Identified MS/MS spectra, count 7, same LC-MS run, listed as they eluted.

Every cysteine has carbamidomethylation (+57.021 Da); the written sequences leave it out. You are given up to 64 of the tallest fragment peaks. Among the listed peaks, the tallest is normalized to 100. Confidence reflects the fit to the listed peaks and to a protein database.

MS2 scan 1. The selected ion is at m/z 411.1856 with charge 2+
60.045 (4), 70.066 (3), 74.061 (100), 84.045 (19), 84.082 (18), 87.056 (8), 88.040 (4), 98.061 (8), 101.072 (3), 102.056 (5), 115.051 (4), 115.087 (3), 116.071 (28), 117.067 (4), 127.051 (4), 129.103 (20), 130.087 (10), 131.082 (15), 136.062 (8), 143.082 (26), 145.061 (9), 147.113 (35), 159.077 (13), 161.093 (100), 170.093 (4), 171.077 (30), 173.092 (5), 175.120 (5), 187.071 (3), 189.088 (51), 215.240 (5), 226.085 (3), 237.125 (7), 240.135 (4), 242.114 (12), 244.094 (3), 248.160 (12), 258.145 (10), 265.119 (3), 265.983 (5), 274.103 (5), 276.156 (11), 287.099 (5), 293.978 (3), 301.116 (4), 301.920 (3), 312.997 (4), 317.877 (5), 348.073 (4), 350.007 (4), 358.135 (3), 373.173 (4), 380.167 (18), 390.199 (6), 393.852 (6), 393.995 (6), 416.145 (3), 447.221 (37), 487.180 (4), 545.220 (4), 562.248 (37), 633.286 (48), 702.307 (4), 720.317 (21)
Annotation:
m/z 147.11: y1
m/z 276.16: y2
m/z 390.20: y3
m/z 447.22: y4
m/z 562.25: y5
m/z 633.29: y6
m/z 720.32: y7
m/z 189.09: b2
m/z 129.10: y1-H2O
m/z 130.09: y1-NH3
m/z 258.15: y2-H2O
m/z 373.17: y3-NH3
m/z 545.22: y5-NH3
m/z 702.31: y7-H2O
m/z 171.08: b2-H2O
m/z 242.11: b3-H2O
m/z 74.06: a1
m/z 161.09: a2
m/z 131.08: int. SA-CO
m/z 159.08: int. SA
m/z 187.07: int. AD
m/z 226.09: int. NE-H2O
m/z 244.09: int. NE
m/z 274.10: int. SAD
m/z 287.10: int. DGN
m/z 301.12: int. GNE
m/z 358.14: int. ADGN
m/z 416.15: int. DGNE
m/z 60.05: imm. S
m/z 84.05: imm. E-H2O
m/z 84.08: imm. K-NH3
m/z 87.06: imm. N
m/z 88.04: imm. D
m/z 102.06: imm. E
Top hit: TSADGNEK
Confidence: 99%
Could also be: none close

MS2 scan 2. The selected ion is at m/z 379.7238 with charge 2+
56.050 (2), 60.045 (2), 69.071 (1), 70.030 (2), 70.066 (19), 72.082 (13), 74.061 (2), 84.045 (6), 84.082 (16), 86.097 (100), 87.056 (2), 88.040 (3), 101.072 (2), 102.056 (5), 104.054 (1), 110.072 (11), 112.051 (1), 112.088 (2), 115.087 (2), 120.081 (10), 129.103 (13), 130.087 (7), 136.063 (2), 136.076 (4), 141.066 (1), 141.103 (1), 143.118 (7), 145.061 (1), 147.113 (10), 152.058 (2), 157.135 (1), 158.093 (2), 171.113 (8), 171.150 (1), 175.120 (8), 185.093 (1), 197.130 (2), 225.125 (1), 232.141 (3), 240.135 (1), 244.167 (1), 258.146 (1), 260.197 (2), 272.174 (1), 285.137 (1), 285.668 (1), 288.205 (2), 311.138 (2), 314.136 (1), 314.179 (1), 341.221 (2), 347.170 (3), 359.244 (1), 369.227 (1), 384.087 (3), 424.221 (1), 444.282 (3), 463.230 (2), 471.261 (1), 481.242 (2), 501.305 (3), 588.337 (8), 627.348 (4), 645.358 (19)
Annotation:
m/z 147.11: y1
m/z 260.20: y2
m/z 444.28: y4
m/z 501.31: y5
m/z 588.34: y6
m/z 645.36: y7
m/z 171.11: b2
m/z 258.15: b3
m/z 129.10: y1-H2O
m/z 130.09: y1-NH3
m/z 285.67: y6-H2O²⁺
m/z 627.35: y7-H2O
m/z 314.18: y7-H2O²⁺
m/z 240.14: b3-H2O
m/z 481.24: b6-H2O
m/z 143.12: a2
m/z 145.06: int. GS
m/z 185.09: int. PS
m/z 60.05: imm. S
m/z 70.07: imm. P
m/z 84.08: imm. K-NH3
m/z 86.10: imm. L/I
Top hit: LGSGPSIK
Confidence: 99%
Could also be: none close

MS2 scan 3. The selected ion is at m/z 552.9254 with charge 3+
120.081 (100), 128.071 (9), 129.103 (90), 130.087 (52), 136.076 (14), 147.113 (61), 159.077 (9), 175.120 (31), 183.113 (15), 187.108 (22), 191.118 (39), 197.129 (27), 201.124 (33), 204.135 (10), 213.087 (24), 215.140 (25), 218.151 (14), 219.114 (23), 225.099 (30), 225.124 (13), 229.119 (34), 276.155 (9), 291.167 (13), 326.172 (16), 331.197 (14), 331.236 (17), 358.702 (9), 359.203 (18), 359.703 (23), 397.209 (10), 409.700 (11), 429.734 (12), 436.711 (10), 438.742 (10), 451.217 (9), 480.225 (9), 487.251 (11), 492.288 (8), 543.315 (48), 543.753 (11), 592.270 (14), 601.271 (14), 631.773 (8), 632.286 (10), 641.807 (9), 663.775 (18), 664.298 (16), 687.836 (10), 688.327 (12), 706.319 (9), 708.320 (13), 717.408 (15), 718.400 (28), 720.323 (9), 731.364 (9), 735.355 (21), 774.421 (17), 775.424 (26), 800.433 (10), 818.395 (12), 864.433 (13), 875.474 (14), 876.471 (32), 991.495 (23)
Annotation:
m/z 147.11: y1
m/z 218.15: y2
m/z 331.24: y3
m/z 543.32: y5
m/z 451.22: y11³⁺
m/z 480.23: y12³⁺
m/z 219.11: b2
m/z 663.78: b11²⁺
m/z 720.32: b12²⁺
m/z 129.10: y1-H2O
m/z 130.09: y1-NH3
m/z 201.12: y2-NH3
m/z 191.12: a2
m/z 326.17: int. PDL
m/z 397.21: int. PDLA
m/z 120.08: imm. F
Top hit: FASHCLM(ox)NHPDLAK
Confidence: 90%
Could also be: none close

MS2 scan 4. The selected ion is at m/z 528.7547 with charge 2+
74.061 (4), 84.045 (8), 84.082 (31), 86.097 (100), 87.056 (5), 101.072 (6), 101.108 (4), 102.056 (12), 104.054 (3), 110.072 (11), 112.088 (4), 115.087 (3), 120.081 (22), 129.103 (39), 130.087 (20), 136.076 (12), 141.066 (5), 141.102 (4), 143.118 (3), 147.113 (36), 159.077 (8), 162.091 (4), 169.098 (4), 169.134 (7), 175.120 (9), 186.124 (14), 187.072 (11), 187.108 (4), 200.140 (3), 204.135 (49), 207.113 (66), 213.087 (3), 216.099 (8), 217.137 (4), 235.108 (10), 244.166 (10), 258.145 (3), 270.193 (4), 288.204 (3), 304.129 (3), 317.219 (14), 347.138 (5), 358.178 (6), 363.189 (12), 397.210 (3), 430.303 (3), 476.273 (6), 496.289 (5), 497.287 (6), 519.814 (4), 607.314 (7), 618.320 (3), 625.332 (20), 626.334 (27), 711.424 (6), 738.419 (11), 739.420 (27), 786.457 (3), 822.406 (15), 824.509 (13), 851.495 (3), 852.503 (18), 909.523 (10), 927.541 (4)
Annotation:
m/z 147.11: y1
m/z 363.19: y3
m/z 476.27: y4
m/z 607.31: y5
m/z 822.41: y7
m/z 235.11: b2
m/z 129.10: y1-H2O
m/z 130.09: y1-NH3
m/z 258.15: y2-H2O
m/z 304.13: b3-H2O
m/z 207.11: a2
m/z 347.14: int. SQM
m/z 84.05: imm. E-H2O
m/z 84.08: imm. K-NH3
m/z 86.10: imm. L/I
m/z 101.07: imm. Q
m/z 101.11: imm. K
m/z 102.06: imm. E
m/z 104.05: imm. M
m/z 120.08: imm. F
Top hit: SFSQMISEK
Confidence: 99%
Could also be: none close
Probably co-isolated: RIPEEILGK (2+, m/z 527.82): y2 204.14, b2 270.19, y3 317.22, y4 430.30, b4 496.29, b5 625.33, b6 738.42

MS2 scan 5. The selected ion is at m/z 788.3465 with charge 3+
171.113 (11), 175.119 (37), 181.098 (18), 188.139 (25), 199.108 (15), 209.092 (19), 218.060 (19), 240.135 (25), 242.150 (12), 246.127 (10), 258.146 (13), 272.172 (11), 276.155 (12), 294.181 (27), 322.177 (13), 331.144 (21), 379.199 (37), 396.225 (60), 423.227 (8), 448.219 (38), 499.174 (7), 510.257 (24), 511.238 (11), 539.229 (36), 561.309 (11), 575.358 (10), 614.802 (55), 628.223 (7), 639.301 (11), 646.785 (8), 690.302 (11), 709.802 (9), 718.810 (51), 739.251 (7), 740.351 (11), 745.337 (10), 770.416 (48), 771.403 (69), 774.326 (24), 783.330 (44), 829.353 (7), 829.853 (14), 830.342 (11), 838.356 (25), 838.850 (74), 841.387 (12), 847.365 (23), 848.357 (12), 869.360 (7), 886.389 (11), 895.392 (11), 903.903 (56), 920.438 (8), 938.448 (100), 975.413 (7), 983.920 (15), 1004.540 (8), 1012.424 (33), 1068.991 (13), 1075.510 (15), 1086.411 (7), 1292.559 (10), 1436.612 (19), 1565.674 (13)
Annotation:
m/z 276.16: y2
m/z 423.23: y3
m/z 510.26: y4
m/z 639.30: y5
m/z 740.35: y6
m/z 841.39: y7
m/z 938.45: y8
m/z 1075.51: y9
m/z 1292.56: y11
m/z 646.79: y11²⁺
m/z 690.30: y12²⁺
m/z 1436.61: y13
m/z 718.81: y13²⁺
m/z 1565.67: y14
m/z 783.33: y14²⁺
m/z 847.37: y15²⁺
m/z 903.90: y16²⁺
m/z 983.92: y17²⁺
m/z 1012.42: y18²⁺
m/z 745.34: y20³⁺
m/z 258.15: y2-H2O
m/z 920.44: y8-H2O
m/z 709.80: y13-H2O²⁺
m/z 774.33: y14-H2O²⁺
m/z 838.36: y15-H2O²⁺
m/z 838.85: y15-NH3²⁺
m/z 895.39: y16-NH3²⁺
m/z 975.41: y17-NH3²⁺
m/z 209.09: b2-H2O
m/z 322.18: b3-H2O
m/z 379.20: b4-H2O
m/z 539.23: b5-H2O
m/z 199.11: a2
m/z 171.11: int. LG
m/z 218.06: int. GC
m/z 242.15: int. LQ
m/z 331.14: int. LGC
Top hit: EPLGCLQEGSGCHPTTESFEK
Confidence: 99%
Could also be: none close

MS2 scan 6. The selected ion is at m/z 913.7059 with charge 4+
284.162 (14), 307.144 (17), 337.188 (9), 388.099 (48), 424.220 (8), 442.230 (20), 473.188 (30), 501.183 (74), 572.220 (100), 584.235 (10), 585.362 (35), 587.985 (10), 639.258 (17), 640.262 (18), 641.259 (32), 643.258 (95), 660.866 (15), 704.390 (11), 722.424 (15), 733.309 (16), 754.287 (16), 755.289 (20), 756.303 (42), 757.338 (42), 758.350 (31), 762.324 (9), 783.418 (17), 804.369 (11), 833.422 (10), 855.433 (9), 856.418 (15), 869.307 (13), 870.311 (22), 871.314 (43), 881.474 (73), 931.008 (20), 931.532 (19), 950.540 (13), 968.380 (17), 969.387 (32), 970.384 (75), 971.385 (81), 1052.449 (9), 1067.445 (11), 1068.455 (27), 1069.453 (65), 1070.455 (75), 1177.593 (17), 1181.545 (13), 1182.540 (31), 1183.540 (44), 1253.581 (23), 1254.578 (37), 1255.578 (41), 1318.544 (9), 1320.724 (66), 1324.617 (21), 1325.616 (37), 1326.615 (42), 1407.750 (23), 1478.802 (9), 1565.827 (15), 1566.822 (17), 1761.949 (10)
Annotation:
m/z 585.36: y5
m/z 722.42: y6
m/z 950.54: y8
m/z 1320.72: y12
m/z 660.87: y12²⁺
m/z 1407.75: y13
m/z 704.39: y13²⁺
m/z 1478.80: y14
m/z 1565.83: y15
m/z 783.42: y15²⁺
m/z 1761.95: y17
m/z 881.47: y17²⁺
m/z 587.99: y17³⁺
m/z 931.01: y18²⁺
m/z 1318.54: b14
m/z 971.39: b11-NH3
m/z 284.16: int. PVS
m/z 442.23: int. PVSAS
m/z 1566.82: y15 M+1
Top hit: GAGFNQNNGAGSENFGLGVVPVSASPSSVEVHPVLEK
Confidence: 90%
Could also be: none close

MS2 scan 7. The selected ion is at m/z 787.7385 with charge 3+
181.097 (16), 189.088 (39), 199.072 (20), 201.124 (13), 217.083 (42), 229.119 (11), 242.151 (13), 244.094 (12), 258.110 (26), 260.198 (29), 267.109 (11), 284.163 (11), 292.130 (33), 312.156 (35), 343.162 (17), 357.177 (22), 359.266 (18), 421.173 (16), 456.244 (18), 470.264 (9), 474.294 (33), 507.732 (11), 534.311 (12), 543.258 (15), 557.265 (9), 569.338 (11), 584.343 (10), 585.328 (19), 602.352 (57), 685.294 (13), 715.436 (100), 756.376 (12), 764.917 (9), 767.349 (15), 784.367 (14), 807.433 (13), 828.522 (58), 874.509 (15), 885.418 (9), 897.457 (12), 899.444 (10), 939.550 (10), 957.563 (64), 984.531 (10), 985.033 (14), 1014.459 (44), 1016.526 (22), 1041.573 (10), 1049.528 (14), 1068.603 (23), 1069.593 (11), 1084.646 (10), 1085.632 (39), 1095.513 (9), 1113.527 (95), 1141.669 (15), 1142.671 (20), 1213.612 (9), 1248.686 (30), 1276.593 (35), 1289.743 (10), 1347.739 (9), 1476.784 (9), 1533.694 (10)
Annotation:
m/z 260.20: y2
m/z 359.27: y3
m/z 474.29: y4
m/z 602.35: y5
m/z 715.44: y6
m/z 828.52: y7
m/z 957.56: y8
m/z 1085.63: y9
m/z 1248.69: y10
m/z 807.43: y13²⁺
m/z 1016.53: y17²⁺
m/z 217.08: b2
m/z 885.42: b8
m/z 1014.46: b9
m/z 507.73: b9²⁺
m/z 1113.53: b10
m/z 557.27: b10²⁺
m/z 1276.59: b11
m/z 1533.69: b13
m/z 767.35: b13²⁺
m/z 584.34: y5-H2O
m/z 585.33: y5-NH3
m/z 939.55: y8-H2O
m/z 1068.60: y9-NH3
m/z 534.31: y9-H2O²⁺
m/z 984.53: y17-CH4SO²⁺
m/z 199.07: b2-H2O
m/z 312.16: b3-H2O
m/z 1049.53: b10-CH4SO
m/z 1095.51: b10-H2O
m/z 189.09: a2
m/z 201.12: int. LS
m/z 229.12: int. EV
m/z 242.15: int. IQ
m/z 244.09: int. QD
m/z 258.11: int. QE
m/z 267.11: int. HE
m/z 292.13: int. YQ
m/z 343.16: int. QDV
m/z 357.18: int. IQD
m/z 421.17: int. YQE
m/z 456.24: int. IQDV
m/z 470.26: int. LIQD
m/z 985.03: y17-CH4SO²⁺ M+1
Top hit: DTLSM(ox)AIHEVYQELIQDVLK
Confidence: 99%
Could also be: none close

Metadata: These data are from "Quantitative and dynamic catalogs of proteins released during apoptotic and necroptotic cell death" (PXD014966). Sample source (organism): Homo sapiens. Urea denaturation and sonication, DTT reduction, iodoacetamide alkylation, LysC/trypsin overnight digestion, C18 StageTip cleanup; label-free LC-MS/MS on Orbitrap instruments. The sample: time: 7 h; method: label-free. Cleaved with trypsin. Tandem mass spectra were obtained by HCD.